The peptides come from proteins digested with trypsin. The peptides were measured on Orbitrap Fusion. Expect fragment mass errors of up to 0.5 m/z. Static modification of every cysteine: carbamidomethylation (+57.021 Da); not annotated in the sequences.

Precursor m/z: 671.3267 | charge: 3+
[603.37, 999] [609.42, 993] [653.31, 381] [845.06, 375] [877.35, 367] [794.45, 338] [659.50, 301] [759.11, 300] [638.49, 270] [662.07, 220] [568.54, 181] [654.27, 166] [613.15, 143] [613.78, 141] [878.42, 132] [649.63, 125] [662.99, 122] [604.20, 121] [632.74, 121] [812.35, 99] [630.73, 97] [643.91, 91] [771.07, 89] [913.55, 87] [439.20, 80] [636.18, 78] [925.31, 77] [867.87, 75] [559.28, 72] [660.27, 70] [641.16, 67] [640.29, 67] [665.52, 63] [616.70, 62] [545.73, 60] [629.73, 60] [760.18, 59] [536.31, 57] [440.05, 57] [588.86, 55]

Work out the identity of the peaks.
| m/z | ion |
|---|---|
| 877.35 | y8 |
| 439.20 | y8++ |
| 613.15 | y12++ |
| 759.11 | y14++ |
| 794.45 | y15++ |
| 845.06 | y16++ |
| 913.55 | y17++ |
| 609.42 | y17+++ |
| 638.49 | y18+++ |
| 659.50 | b6 |
| 568.54 | b11++ |
| 559.28 | b11-H2O++ |
| 878.42 | y8 isotope |

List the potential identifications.
VSHTAYQPGGHPPFSSTNK, 99%

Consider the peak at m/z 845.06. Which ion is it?
It is y16++ at m/z 845.06: the last 16 residues (TAYQPGGHPPFSSTNK), charge 2+.

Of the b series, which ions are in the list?
b6 and b11.